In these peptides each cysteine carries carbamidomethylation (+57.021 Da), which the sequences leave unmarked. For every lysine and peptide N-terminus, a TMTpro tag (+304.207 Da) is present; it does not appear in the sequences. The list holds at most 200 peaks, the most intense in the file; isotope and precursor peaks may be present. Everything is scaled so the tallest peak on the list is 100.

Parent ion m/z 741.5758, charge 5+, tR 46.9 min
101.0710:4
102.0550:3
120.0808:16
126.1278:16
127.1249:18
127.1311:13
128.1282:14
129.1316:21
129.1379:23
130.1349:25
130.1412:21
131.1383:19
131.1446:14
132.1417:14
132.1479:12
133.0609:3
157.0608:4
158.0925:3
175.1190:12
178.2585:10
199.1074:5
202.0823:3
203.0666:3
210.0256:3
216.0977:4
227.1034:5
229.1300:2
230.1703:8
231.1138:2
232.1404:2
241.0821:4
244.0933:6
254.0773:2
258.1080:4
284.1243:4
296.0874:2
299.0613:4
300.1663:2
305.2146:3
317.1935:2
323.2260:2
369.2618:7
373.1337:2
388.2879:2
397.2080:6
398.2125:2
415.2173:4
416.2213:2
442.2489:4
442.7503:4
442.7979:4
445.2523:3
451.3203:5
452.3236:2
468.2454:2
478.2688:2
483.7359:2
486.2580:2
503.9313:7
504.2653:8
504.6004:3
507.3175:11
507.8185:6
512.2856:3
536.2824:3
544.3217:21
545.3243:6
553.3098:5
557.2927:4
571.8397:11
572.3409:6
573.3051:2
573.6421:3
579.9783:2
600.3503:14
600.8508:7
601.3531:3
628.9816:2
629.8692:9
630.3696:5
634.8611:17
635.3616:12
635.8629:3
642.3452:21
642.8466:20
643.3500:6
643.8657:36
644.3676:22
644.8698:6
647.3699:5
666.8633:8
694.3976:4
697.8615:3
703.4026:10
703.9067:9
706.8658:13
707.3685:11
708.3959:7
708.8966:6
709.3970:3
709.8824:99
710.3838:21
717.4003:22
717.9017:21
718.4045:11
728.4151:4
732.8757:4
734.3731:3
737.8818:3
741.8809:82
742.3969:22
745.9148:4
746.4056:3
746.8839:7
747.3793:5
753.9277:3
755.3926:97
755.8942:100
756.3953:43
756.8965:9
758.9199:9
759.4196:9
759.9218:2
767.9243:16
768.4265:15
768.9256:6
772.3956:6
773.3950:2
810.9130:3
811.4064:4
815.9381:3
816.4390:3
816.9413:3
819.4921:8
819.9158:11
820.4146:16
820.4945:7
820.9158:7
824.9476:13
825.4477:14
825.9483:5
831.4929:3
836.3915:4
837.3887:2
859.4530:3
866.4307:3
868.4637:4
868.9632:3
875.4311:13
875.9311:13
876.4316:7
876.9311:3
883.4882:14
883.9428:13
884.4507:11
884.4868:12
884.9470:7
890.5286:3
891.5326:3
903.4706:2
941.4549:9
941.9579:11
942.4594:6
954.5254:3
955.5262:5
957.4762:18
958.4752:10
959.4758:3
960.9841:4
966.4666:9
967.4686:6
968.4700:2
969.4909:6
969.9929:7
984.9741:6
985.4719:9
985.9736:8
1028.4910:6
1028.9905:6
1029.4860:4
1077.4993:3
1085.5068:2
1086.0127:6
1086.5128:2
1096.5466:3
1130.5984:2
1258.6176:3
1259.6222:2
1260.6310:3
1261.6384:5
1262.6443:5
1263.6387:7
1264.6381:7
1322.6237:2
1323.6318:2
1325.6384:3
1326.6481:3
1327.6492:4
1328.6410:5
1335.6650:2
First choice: KFEEGSFTNSSDQEPEGLRPSGGDVQAAR
Probability correct: 0.99
Formula: C145[13C]14H249N41[15N]4O56
Calculated mass: 3702.8371 Da
Bond coverage: 22 of 28
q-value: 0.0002
Source protein: Xin actin-binding repeat-containing protein 1 (Xirp1, O70373)
Position in protein: 129-157
Organism: Mus musculus
Precursor neutral mass: 3702.843 Da
Labelled peaks:
mz,ion
101.07,immonium Q
102.06,immonium E
120.08,immonium F
126.13,reporter ion
127.12,reporter ion
127.13,reporter ion
128.13,reporter ion
129.13,reporter ion
129.14,reporter ion
130.13,reporter ion
130.14,reporter ion
131.14,reporter ion
131.14,reporter ion
132.14,reporter ion
132.15,reporter ion
158.09,y1-NH3
175.12,y1
199.11,internal EP-CO
202.08,internal NS
203.07,internal SD
216.10,internal TN
227.10,internal EP
229.13,y2-NH3
244.09,internal DQ
258.11,internal QE
284.12,internal PEG
300.17,y3-NH3
305.21,cleaved tag
317.19,y3
369.26,b1^2
373.13,internal DQE
397.21,internal PEGL
398.21,internal RPSG
442.80,b2^2
445.25,y4
503.93,y15^3
504.27,y15^3 M+1
504.60,y15^3 M+2
507.32,b3^2
507.82,b3^2 M+1
544.32,y5
545.32,y5 M+1
553.31,internal PEGLR
557.29,y11^2
571.84,b4^2
572.34,b4^2 M+1
600.35,b5^2
600.85,b5^2 M+1
601.35,b5^2 M+2
634.86,b6-H2O^2
635.36,b6-H2O^2 M+1
635.86,b6-H2O^2 M+2
642.35,y13^2
642.85,y13^2 M+1
643.35,y13^2 M+2
643.87,b6^2
644.37,b6^2 M+1
644.87,b6^2 M+2
697.86,y14-H2O^2
706.87,y14^2
707.37,y14^2 M+1
708.40,b7-H2O^2
708.90,b7-H2O^2 M+1
709.40,b7-H2O^2 M+2
717.40,b7^2
717.90,b7^2 M+1
746.88,y15-NH3^2
747.38,y15-NH3^2 M+1
755.39,y15^2
755.89,y15^2 M+1
756.40,y15^2 M+2
756.90,y15^2 M+3
758.92,b8-H2O^2
759.42,b8-H2O^2 M+1
759.92,b8-H2O^2 M+2
767.92,b8^2
768.43,b8^2 M+1
768.93,b8^2 M+2
810.91,y16-H2O^2
811.41,y16-NH3^2
815.94,b9-H2O^2
816.44,b9-NH3^2
816.94,b9-NH3^2 M+1
819.92,y16^2
820.41,y16^2 M+1
820.92,y16^2 M+2
824.95,b9^2
825.45,b9^2 M+1
825.95,b9^2 M+2
859.45,b10-H2O^2
868.46,b10^2
868.96,b10^2 M+1
875.43,y17-NH3^2
875.93,y17-NH3^2 M+1
876.43,y17-NH3^2 M+2
876.93,y17-NH3^2 M+3
883.94,y17^2
884.45,y17^2 M+1
884.95,y17^2 M+2
903.47,b11-NH3^2
941.45,y18^2
941.96,y18^2 M+1
942.46,y18^2 M+2
957.48,y10
958.48,y10 M+1
959.48,y10 M+2
960.98,b12-NH3^2
969.49,b12^2
969.99,b12^2 M+1
984.97,y19^2
985.47,y19^2 M+1
985.97,y19^2 M+2
1028.49,y20^2
1028.99,y20^2 M+1
1029.49,y20^2 M+2
1085.51,y21^2
1086.01,y21^2 M+1
1086.51,y21^2 M+2
1096.55,y11-NH3
Looks chimeric with: NIDALSGM[Oxidation]EGR, charge 2, m/z 741.88; its peaks: y2 232.14, b3 647.37, b4 718.40, b5 831.49, y8 836.39

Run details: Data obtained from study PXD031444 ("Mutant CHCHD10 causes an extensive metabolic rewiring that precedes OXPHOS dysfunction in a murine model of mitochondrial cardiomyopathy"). The sample under study is from Mus musculus. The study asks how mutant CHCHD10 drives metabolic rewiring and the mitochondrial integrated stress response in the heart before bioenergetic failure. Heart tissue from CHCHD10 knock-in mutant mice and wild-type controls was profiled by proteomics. Experimental condition: material: heart. Proteolytic enzyme: trypsin. Which instrument and fragmentation? Orbitrap Fusion Lumos and HCD.